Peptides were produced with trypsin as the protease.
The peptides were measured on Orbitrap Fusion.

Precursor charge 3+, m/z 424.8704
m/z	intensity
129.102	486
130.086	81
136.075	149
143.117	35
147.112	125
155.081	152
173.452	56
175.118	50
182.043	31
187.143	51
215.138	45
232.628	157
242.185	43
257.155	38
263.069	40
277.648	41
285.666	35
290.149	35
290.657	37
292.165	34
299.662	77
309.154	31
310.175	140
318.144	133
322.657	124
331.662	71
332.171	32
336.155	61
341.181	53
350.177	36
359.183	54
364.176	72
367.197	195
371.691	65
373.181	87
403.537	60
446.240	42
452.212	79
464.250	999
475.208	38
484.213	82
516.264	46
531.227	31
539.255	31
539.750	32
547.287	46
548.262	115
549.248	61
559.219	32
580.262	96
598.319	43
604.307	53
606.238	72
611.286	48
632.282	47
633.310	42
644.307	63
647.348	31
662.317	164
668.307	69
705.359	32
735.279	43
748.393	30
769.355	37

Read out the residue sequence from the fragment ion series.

Precursor record: m/z 424.8704 | charge 3+ | neutral mass 1271.589 Da.

Stepping through the y ions from the C-terminus, beginning from water plus a proton (19.018):
y1 147.112: +128.094 = K
y2 310.175: +163.063 = Y
y3 367.197: +57.022 = G
y4 464.250: +97.053 = P
y5 611.286: +147.036 = M(+15.99)
y6 668.307: +57.021 = G
y7 769.355: +101.048 = T
Beyond the last y ion, up to the whole peptide (MH+): 503.24 = an open gap

The b series is read from the N-terminus and starts from a proton (1.007):
b2 242.185: +241.178 = a gap that could be K + L/I
b(n) 662.317: +420.132 = an open gap

From b 242.185, y 769.355 and the neutral mass: 262.06 = a gap that could be D + M(+15.99), or M + M

These singly charged ions give only part of the sequence: [gap 241.178][gap 262.06]TGM(+15.99)PGYK.

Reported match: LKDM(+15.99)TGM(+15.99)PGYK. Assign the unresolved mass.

Gap 241.178 -> LK (241.179)
Gap 262.06 -> DM(+15.99) (262.062)
Its calculated mass is 1271.589 Da, and the precursor gives 1271.589.

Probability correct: 0.99
Assignments: 129.10: y1-H2O, 130.09: y1-NH3, 136.08: Imm-Y, 147.11: y1, 155.08: internal-PG, 232.63: y4++, 242.19: b2, 263.07: internal-DM(+15.99), 292.17: y2-H2O, 310.18: y2, 318.14: internal-PGY, 322.66: b6-H2O++, 331.66: b6++, 367.20: y3, 403.54: parent-CH4SO+++, 446.24: y4-H2O, 464.25: y4, 547.29: y5-CH4SO, 548.26: y10-CH4SO++, 580.26: y10++, 598.32: b6-CH4SO, 604.31: y6-CH4SO, 611.29: y5, 644.31: b6-H2O, 662.32: b6, 668.31: y6, 705.36: y7-CH4SO, 769.36: y7